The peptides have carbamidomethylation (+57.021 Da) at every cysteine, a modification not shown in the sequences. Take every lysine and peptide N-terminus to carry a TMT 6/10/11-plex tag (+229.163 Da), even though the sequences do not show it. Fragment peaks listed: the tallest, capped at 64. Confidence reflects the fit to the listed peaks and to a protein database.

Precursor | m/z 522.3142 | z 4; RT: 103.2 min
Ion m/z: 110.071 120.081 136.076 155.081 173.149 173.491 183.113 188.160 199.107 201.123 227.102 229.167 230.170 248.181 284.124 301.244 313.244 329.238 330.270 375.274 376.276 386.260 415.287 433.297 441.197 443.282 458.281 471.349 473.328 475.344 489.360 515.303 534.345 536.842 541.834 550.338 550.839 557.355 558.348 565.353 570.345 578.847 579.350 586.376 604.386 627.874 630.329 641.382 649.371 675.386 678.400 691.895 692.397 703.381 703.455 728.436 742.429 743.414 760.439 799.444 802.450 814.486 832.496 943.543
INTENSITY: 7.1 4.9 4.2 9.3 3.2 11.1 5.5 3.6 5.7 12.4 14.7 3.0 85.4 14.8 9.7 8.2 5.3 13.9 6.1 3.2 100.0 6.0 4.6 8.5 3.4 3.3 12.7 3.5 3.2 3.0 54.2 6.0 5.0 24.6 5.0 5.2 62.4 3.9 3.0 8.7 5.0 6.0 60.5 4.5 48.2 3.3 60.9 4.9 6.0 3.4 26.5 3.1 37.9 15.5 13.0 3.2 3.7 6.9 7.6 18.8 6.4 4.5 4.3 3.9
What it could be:
1. VEGDLKGPEVDIK 50%
2. VEGDLKGPEVDLK 50%
Fragment assignments, taking the likeliest candidate:
GP internal: 155.081
PE-CO internal: 199.107
PE internal: 227.102
intact tag: 230.170
GPE internal: 284.124
a1: 301.244
b1: 329.238
y1: 376.276
KG internal: 415.287
PEVD internal: 441.197
b2: 458.281
y2-H2O: 471.349
y2: 489.360
b3: 515.303
b6-H2O++: 541.834
b6++: 550.839
b7-H2O++: 570.345
b7++: 579.350
y3-H2O: 586.376
y3: 604.386
b8++: 627.874
b4: 630.329
KGPE internal: 641.382
b9++: 692.397
y4: 703.455
b5: 743.414
b11++: 799.444
y5-H2O: 814.486
y5: 832.496

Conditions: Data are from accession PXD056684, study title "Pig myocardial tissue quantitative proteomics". The material is from Sus scrofa domesticus. The sample: strain: Large White; material: myocardial tissue. The peptides come from proteins digested with trypsin. Fragment spectra were generated by HCD and measured on Orbitrap Fusion.